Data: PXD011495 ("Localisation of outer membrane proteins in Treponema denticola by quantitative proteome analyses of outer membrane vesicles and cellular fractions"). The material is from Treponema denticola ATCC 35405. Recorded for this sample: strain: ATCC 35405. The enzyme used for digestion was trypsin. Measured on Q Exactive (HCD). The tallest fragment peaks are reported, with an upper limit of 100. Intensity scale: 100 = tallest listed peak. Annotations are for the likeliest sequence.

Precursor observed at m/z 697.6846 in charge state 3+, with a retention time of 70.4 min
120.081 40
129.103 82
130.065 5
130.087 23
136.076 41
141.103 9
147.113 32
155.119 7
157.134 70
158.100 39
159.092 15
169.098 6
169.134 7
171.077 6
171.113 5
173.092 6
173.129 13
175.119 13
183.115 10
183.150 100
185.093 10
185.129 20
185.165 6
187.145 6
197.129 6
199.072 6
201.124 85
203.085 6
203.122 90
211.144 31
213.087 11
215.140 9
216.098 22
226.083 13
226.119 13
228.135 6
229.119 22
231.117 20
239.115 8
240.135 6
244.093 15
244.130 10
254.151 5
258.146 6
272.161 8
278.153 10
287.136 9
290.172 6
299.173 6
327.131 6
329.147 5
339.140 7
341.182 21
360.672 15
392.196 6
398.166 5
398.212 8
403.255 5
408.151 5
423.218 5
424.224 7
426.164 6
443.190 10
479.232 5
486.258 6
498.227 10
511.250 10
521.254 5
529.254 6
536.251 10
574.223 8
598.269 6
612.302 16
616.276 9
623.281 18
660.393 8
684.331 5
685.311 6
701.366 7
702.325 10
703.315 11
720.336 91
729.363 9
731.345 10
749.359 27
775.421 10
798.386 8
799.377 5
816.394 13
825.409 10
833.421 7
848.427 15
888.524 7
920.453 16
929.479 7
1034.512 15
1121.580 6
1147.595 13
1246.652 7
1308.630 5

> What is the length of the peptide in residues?
The peptide is 18 residues long.

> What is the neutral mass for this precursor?
2090.032 Da, from (m/z − 1.00728) × 3.

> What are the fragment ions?
147.113 [y1], 424.224 [y3], 511.250 [y4], 612.302 [y5], 749.359 [y6], 848.427 [y7], 1034.512 [y8], 1147.595 [y9], 1246.652 [y10], 185.129 [b2], 299.173 [b3], 129.103 [y1-H2O], 130.087 [y1-NH3], 731.345 [y6-H2O], 825.409 [b15-H2O 2+], 157.134 [a2], 287.136 [NTA internal], 423.218 [WVH internal], 136.076 [imm. Y], 159.092 [imm. W]

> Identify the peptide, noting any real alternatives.
1) AINENTAMVLWVHTSNYK	0.99

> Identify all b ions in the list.
b2 and b3.

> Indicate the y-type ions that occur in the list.
y1, y3, y4, y5, y6, y7, y8, y9 and y10.